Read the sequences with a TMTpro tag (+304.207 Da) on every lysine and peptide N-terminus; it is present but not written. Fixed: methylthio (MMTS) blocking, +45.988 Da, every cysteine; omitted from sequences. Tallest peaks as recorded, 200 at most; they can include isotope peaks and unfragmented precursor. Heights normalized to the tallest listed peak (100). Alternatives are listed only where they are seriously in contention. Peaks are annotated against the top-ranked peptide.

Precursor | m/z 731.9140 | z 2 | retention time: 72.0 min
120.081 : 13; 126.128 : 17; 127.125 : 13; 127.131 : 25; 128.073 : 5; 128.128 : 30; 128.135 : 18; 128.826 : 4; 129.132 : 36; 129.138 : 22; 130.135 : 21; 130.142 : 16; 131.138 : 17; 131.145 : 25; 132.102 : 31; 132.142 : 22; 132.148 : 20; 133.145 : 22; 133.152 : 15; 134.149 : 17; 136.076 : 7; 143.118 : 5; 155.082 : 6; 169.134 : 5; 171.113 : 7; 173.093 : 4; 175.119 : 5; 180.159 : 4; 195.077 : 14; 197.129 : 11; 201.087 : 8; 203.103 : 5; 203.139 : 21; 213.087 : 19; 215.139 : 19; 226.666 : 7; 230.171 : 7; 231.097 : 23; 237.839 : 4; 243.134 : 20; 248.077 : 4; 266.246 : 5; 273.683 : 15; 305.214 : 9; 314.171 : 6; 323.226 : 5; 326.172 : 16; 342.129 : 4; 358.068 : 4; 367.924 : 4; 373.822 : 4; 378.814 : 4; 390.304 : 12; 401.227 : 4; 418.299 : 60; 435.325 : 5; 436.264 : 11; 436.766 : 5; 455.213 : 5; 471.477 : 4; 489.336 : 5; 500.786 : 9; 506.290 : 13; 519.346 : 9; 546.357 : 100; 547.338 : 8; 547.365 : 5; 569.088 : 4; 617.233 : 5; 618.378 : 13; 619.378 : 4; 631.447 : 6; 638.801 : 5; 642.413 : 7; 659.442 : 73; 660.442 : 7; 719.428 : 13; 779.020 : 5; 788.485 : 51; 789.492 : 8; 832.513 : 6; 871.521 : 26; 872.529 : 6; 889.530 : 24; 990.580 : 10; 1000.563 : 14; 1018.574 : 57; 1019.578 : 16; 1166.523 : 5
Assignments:
126.128	tag reporter
127.125	tag reporter
127.131	tag reporter
128.128	tag reporter
128.135	tag reporter
129.132	tag reporter
129.138	tag reporter
130.135	tag reporter
130.142	tag reporter
131.138	tag reporter
131.145	tag reporter
132.142	tag reporter
132.148	tag reporter
133.145	tag reporter
133.152	tag reporter
134.149	tag reporter
173.093	internal EA-CO
201.087	internal EA
203.103	internal ET-CO
203.139	y2
213.087	internal ET-H2O
215.139	internal LE-CO
231.097	internal ET
243.134	internal LE
305.214	cleaved tag
314.171	y3-H2O
390.304	a1
418.299	b1
546.357	b2
547.365	b2 isotope
631.447	a3
642.413	b3-NH3
659.442	b3
660.442	b3 isotope
788.485	b4
789.492	b4 isotope
871.521	b5-H2O
872.529	b5-H2O isotope
889.530	b5
990.580	a6
1000.563	b6-H2O
1018.574	b6
1019.578	b6 isotope
ID: LQLETEIEAL
ID confidence: 99%
Calculated monoisotopic mass: 1461.8251 Da | Intensity explained: 74% | Bonds covered: 7 of 9 | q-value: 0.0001 | Protein: Keratin, type I cytoskeletal 18 (KRT18, P05783) | Precursor neutral mass: 1461.813 Da | Peptide ends: one end was not made by the enzyme | Residues the ladder does not order: I7-E8, A9-L10

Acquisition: Taxon: Homo sapiens. Recorded for this sample: strain: LNCaP; material: nuclear lysate. The proteins were cleaved with trypsin. Mass spectrometer: Orbitrap Exploris 480. Fragmentation method: HCD.